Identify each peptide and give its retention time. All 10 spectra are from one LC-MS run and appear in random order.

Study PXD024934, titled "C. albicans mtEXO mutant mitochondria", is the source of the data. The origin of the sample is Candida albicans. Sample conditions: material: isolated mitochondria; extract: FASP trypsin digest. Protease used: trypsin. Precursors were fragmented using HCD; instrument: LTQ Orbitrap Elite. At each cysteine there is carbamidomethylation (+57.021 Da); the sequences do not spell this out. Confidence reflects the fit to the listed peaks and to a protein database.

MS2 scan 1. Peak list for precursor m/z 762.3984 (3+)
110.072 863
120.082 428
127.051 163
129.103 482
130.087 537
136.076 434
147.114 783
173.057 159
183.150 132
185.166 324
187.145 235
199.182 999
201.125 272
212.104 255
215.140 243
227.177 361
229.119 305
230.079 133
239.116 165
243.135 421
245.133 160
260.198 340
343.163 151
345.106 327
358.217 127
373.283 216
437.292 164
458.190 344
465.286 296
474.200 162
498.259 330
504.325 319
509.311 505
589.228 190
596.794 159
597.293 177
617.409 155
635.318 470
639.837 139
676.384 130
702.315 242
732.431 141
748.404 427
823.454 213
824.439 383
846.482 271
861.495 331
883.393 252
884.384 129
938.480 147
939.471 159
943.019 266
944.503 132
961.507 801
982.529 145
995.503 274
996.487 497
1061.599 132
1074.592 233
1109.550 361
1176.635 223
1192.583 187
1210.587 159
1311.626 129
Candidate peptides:
1. GDIDPNRDLIDSLLIHSTYK (prob. 0.99)
Labelled peaks: 110.072 is immonium H, 129.103 is y1-H2O, 130.087 is y1-NH3, 136.076 is immonium Y, 147.114 is y1, 173.057 is b2, 498.259 is y4, 635.318 is y5, 748.404 is y6, 861.495 is y7, 883.393 is b8, 943.019 is y16^2, 996.487 is b9, 1061.599 is y9, 1176.635 is y10, 1311.626 is b12
Retention time: 120.8 min

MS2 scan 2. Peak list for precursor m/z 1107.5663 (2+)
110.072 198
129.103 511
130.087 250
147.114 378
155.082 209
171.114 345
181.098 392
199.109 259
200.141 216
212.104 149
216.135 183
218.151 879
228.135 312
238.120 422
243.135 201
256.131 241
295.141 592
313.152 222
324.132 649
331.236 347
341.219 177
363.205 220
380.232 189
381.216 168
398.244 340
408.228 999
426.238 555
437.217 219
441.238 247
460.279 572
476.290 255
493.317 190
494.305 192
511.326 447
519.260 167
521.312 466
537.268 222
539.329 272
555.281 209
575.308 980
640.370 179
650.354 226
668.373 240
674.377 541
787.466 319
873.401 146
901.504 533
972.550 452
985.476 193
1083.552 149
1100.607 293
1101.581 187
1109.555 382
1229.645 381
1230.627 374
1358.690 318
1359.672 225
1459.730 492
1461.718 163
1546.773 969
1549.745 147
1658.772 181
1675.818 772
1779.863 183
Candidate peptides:
1. LGGPTLESTEEQANLVDEIAK (prob. 0.99)
Labelled peaks: 129.103 is y1-H2O, 130.087 is y1-NH3, 147.114 is y1, 155.082 is GP internal, 171.114 is b2, 181.098 is PT-H2O internal, 199.109 is PT internal, 200.141 is a3, 212.104 is GGP internal, 218.151 is y2, 228.135 is b3, 238.120 is GPT-H2O internal, 243.135 is LE internal, 256.131 is GPT internal, 313.152 is GGPT internal, 331.236 is y3, 398.244 is a5, 408.228 is b5-H2O, 426.238 is b5, 441.238 is PTLE internal, 460.279 is y4, 511.326 is a6, 521.312 is b6-H2O, 539.329 is b6, 575.308 is y5, 640.370 is a7, 650.354 is b7-H2O, 668.373 is b7, 674.377 is y6, 787.466 is y7, 901.504 is y8, 972.550 is y9, 1100.607 is y10, 1229.645 is y11, 1358.690 is y12, 1459.730 is y13, 1546.773 is y14, 1658.772 is y15-NH3, 1675.818 is y15
Retention time: 113.8 min

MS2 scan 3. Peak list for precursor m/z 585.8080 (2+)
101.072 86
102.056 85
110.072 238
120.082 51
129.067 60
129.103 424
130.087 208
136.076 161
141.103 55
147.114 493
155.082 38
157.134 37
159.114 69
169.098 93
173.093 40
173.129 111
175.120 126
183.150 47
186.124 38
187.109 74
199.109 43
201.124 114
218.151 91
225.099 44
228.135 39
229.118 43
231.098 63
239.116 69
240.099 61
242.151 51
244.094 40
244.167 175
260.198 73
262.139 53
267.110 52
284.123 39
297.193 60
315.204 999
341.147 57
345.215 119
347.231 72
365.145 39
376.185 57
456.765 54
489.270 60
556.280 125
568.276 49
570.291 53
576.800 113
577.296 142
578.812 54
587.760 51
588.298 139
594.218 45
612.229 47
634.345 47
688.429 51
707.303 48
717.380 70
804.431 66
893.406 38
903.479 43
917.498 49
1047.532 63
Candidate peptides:
1. EESHELVSLK (prob. 0.99)
Labelled peaks: 102.056 is a1, 110.072 is immonium H, 129.103 is y1-H2O, 130.087 is y1-NH3, 147.114 is y1, 231.098 is a2, 260.198 is y2, 347.231 is y3, 456.765 is y8^2, 576.800 is p-H2O^2, 577.296 is p-NH3^2, 594.218 is b5-H2O, 612.229 is b5, 688.429 is y6, 707.303 is b6-H2O, 893.406 is b8-H2O
Retention time: 42.0 min

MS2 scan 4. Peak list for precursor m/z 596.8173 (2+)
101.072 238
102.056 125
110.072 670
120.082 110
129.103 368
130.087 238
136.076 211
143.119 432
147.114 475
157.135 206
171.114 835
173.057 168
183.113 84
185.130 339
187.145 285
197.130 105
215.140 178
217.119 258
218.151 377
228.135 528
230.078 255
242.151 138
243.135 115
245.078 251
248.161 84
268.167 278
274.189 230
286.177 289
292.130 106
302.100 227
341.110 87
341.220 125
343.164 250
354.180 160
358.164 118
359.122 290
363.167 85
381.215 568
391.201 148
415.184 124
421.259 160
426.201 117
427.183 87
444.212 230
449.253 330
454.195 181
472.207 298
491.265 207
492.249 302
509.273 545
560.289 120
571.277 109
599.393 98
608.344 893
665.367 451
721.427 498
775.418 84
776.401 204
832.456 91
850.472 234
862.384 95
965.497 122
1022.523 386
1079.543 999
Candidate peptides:
1. LGGDEIVQYAK (prob. 0.99)
Labelled peaks: 101.072 is immonium Q, 102.056 is immonium E, 129.103 is y1-H2O, 130.087 is y1-NH3, 136.076 is immonium Y, 143.119 is a2, 147.114 is y1, 171.114 is b2, 173.057 is GD internal, 215.140 is EI-CO internal, 218.151 is y2, 228.135 is b3, 230.078 is GGD internal, 243.135 is EI internal, 245.078 is DE internal, 292.130 is QY internal, 302.100 is GDE internal, 341.220 is IVQ internal, 343.164 is b4, 358.164 is DEI internal, 359.122 is GGDE internal, 363.167 is QYA internal, 381.215 is y3, 391.201 is VQY internal, 415.184 is GDEI internal, 444.212 is a5, 454.195 is b5-H2O, 472.207 is b5, 491.265 is y4-H2O, 492.249 is y4-NH3, 509.273 is y4, 608.344 is y5, 721.427 is y6, 832.456 is y7-H2O, 850.472 is y7, 965.497 is y8, 1022.523 is y9, 1079.543 is y10
Retention time: 66.3 min

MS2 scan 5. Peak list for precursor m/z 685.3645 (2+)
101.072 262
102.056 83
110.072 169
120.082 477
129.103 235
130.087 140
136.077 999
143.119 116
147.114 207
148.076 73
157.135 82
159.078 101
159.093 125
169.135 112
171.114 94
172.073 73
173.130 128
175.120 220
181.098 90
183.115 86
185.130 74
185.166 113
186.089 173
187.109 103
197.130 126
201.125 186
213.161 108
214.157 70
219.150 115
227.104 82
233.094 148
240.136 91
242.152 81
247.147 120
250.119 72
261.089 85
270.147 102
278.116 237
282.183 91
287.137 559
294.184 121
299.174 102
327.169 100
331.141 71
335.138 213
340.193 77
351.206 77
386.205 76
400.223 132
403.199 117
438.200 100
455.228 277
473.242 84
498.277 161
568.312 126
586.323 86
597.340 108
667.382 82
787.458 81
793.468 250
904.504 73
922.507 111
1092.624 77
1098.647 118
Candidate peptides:
1. YNGIEPVVGFFK (prob. 0.99)
Labelled peaks: 102.056 is immonium E, 120.082 is immonium F, 129.103 is y1-H2O, 130.087 is y1-NH3, 136.077 is immonium Y, 147.114 is y1, 250.119 is a2, 261.089 is b2-NH3, 278.116 is b2, 294.184 is y2, 335.138 is b3, 498.277 is y4, 597.340 is y5, 793.468 is y7, 904.504 is y8-H2O, 922.507 is y8, 1092.624 is y10
Retention time: 121.5 min

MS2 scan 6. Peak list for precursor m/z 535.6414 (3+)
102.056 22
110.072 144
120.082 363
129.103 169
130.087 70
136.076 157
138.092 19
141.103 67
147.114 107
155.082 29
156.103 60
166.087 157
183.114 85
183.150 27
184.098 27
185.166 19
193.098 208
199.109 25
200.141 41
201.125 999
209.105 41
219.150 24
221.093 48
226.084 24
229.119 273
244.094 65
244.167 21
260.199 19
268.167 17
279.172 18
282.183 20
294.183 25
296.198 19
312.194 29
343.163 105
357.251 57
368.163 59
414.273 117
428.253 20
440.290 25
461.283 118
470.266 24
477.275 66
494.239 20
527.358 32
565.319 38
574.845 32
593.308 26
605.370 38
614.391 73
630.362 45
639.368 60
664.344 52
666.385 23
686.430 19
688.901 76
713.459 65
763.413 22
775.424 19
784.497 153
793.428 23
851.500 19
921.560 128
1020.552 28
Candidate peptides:
1. DLVENIHAVSIGPLK (prob. 0.99)
Labelled peaks: 102.056 is immonium E, 110.072 is immonium H, 129.103 is y1-H2O, 130.087 is y1-NH3, 147.114 is y1, 155.082 is GP internal, 201.125 is a2, 209.105 is HA internal, 226.084 is EN-H2O internal, 229.119 is b2, 244.094 is EN internal, 260.199 is y2, 268.167 is IGP internal, 343.163 is VEN internal, 357.251 is y3, 414.273 is y4, 461.283 is y9^2, 494.239 is ENIH internal, 527.358 is y5, 574.845 is y11^2, 614.391 is y6, 630.362 is y12-H2O^2, 639.368 is y12^2, 688.901 is y13^2, 713.459 is y7, 784.497 is y8, 921.560 is y9
Retention time: 107.0 min

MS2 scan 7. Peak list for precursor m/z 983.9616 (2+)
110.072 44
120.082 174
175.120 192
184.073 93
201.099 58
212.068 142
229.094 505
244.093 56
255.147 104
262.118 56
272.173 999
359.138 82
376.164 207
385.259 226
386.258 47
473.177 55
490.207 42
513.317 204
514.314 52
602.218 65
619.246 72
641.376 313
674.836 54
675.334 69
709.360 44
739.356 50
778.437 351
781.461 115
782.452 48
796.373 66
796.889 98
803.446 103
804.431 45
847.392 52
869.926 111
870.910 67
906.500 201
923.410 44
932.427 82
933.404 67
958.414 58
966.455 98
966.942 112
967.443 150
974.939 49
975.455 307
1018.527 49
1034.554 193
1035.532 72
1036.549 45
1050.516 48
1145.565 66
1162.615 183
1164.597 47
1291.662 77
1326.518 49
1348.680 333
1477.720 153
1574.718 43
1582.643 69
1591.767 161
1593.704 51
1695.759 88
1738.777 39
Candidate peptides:
1. NNFNEGEQQQHQQIPR (prob. 0.99)
Labelled peaks: 110.072 is immonium H, 120.082 is immonium F, 175.120 is y1, 201.099 is a2, 212.068 is b2-NH3, 229.094 is b2, 244.093 is NE internal, 255.147 is y2-NH3, 262.118 is NF internal, 272.173 is y2, 359.138 is b3-NH3, 376.164 is b3, 385.259 is y3, 473.177 is b4-NH3, 490.207 is b4, 513.317 is y4, 602.218 is b5-NH3, 619.246 is b5, 641.376 is y5, 674.836 is y11^2, 675.334 is y11^2 isotope, 778.437 is y6, 869.926 is y14^2, 906.500 is y7, 975.455 is p-NH3^2, 1034.554 is y8, 1162.615 is y9, 1291.662 is y10, 1348.680 is y11, 1477.720 is y12, 1591.767 is y13, 1695.759 is b14
Retention time: 35.7 min

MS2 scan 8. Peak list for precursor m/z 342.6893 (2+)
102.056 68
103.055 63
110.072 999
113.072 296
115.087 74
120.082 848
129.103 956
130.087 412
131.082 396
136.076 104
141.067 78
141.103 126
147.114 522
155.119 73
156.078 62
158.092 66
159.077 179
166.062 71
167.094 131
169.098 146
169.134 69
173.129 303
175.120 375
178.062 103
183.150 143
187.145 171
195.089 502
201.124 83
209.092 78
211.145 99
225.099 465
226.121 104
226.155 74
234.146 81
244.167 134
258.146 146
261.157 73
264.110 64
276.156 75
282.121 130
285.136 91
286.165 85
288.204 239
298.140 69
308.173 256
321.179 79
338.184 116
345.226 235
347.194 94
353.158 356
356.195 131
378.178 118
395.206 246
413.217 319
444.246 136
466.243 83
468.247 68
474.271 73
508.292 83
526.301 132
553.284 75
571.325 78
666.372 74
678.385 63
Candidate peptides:
1. GTIGHSI (prob. 0.99)
Labelled peaks: 110.072 is immonium H, 131.082 is a2, 141.067 is b2-H2O, 159.077 is b2, 201.124 is y2-H2O, 244.167 is a3, 264.110 is GHS-H2O internal, 282.121 is GHS internal, 308.173 is IGH internal, 338.184 is y3-H2O, 356.195 is y3, 395.206 is y4-H2O, 413.217 is y4, 466.243 is b5, 508.292 is y5-H2O, 526.301 is y5
Retention time: 32.2 min

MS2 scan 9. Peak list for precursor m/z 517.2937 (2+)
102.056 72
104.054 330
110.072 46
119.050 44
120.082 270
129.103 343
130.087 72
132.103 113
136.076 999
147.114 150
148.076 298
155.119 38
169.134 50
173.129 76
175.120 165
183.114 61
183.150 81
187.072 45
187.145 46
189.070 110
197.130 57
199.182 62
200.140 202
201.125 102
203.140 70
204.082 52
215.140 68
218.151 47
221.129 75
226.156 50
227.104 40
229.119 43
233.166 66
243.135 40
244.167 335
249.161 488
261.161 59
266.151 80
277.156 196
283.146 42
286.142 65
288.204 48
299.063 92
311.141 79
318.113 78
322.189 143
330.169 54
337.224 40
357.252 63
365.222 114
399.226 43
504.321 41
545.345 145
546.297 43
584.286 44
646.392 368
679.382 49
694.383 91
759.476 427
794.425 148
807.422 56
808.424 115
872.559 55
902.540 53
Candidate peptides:
1. MGEVIFLPK (prob. 0.99)
Labelled peaks: 102.056 is immonium E, 104.054 is immonium M, 120.082 is immonium F, 129.103 is y1-H2O, 130.087 is y1-NH3, 147.114 is y1, 189.070 is b2, 226.156 is y2-H2O, 244.167 is y2, 318.113 is b3, 357.252 is y3, 504.321 is y4, 902.540 is y8
Retention time: 95.9 min

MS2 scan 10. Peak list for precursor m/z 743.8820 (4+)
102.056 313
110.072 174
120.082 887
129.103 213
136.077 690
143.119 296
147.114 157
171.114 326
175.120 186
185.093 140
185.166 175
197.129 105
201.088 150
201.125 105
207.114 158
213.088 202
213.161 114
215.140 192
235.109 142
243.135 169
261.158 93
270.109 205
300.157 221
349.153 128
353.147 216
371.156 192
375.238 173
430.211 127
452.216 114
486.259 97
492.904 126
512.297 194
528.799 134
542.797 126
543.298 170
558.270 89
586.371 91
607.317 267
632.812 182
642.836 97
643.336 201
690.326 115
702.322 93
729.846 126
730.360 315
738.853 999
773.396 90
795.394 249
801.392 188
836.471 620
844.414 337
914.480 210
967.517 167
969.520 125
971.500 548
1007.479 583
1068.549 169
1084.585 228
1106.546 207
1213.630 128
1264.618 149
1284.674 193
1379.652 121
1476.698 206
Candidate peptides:
1. YGSLHGSVLGLEAVLPDGTVYNSMHSLR (prob. 0.99)
Labelled peaks: 102.056 is immonium E, 110.072 is immonium H, 136.077 is immonium Y, 143.119 is LG-CO internal, 171.114 is LG internal, 175.120 is y1, 185.093 is PD-CO internal, 185.166 is VL-CO internal, 201.088 is EA internal, 201.125 is SL internal, 213.088 is PD internal, 213.161 is VL internal, 215.140 is LE-CO internal, 243.135 is LE internal, 270.109 is PDG internal, 300.157 is GLE internal, 371.156 is PDGT internal, 375.238 is y3, 492.904 is y13^3, 512.297 is y4, 542.797 is b11^2, 543.298 is b11^2 isotope, 558.270 is b5, 607.317 is b12^2, 632.812 is y11^2, 642.836 is b13^2, 643.336 is y5, 690.326 is y12^2, 702.322 is b7, 729.846 is y13-H2O^2, 738.853 is y13^2, 773.396 is a8, 795.394 is y14^2, 801.392 is b8, 844.414 is y7, 914.480 is b9, 971.500 is b10, 1007.479 is y8, 1084.585 is b11, 1106.546 is y9, 1213.630 is b12, 1264.618 is y11, 1284.674 is b13, 1379.652 is y12, 1476.698 is y13
Retention time: 128.0 min